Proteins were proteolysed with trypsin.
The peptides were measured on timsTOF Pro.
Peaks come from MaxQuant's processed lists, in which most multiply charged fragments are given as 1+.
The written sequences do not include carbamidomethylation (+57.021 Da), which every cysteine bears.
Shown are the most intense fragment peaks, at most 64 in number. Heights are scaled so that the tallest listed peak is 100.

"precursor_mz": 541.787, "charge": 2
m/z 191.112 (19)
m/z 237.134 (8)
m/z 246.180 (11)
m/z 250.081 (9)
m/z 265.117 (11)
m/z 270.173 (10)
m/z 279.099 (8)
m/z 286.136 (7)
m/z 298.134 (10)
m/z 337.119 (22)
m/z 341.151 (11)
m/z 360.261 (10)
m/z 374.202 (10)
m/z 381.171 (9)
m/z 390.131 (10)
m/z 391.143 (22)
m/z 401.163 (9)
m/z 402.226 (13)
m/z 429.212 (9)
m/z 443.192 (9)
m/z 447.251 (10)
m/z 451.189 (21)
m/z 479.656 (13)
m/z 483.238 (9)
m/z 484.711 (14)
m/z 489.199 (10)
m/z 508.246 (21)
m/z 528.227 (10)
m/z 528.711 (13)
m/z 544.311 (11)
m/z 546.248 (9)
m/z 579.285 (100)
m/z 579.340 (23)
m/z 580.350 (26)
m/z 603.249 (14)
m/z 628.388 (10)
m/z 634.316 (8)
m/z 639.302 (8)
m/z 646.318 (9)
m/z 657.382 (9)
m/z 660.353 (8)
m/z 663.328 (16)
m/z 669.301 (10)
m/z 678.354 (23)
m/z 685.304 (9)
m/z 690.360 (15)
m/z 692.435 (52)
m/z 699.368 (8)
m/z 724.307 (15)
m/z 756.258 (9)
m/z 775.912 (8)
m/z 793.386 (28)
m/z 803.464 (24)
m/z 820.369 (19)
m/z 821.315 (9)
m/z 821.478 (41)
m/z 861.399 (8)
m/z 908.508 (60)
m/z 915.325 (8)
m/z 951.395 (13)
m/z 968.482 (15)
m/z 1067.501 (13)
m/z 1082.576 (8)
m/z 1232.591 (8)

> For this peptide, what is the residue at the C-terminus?
Lysine [K].

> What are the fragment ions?
246.180,y2 +VK
579.340,y5 +YGL
692.435,y6 +I
821.478,y7 +E
908.508,y8 +S
391.143,b4
724.307,b7 +IYG
803.464,y7-H2O
1082.576,p

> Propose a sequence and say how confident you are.
SSSEIYGLVK - 0.99

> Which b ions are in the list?
b4 and b7.

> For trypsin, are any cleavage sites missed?
Missed sites: 0.